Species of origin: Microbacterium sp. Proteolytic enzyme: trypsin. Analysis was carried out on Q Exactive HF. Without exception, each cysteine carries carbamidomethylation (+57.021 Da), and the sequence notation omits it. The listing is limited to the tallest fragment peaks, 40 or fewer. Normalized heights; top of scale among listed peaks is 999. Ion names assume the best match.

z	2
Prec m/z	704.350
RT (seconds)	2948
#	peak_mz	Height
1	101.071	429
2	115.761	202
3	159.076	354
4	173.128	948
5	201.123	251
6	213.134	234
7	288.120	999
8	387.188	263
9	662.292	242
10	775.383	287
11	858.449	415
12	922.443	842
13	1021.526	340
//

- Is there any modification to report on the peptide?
  Yes. Modification list: oxidation on M9.

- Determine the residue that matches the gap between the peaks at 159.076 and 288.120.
  Measured gap 129.044 versus residue mass 129.043: a match to glutamate (E).

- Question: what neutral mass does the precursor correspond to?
  The value is 1406.685 Da, the product of (m/z − 1.00728) and 2.

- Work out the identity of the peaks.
  662.292 y5
775.383 y6 +I
922.443 y7 +F
1021.526 y8 +V
159.076 b2 +TG
288.120 b3 +E
387.188 b4 +V
858.449 y7-CH4SO

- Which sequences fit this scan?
  TGEVVFIEM(+15.99)NPR, 0.99

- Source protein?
  Pyruvate carboxylase (NS220_04365, A0A147EZM8, Microbacterium testaceum), residues 285 to 296 (not unique: other genes encoding it, 6).

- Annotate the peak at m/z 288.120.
  The annotation at m/z 288.120 is b3, which stands for the first 3 residues (TGE), charge 1+.

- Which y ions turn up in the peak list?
  y5, y6, y7 and y8.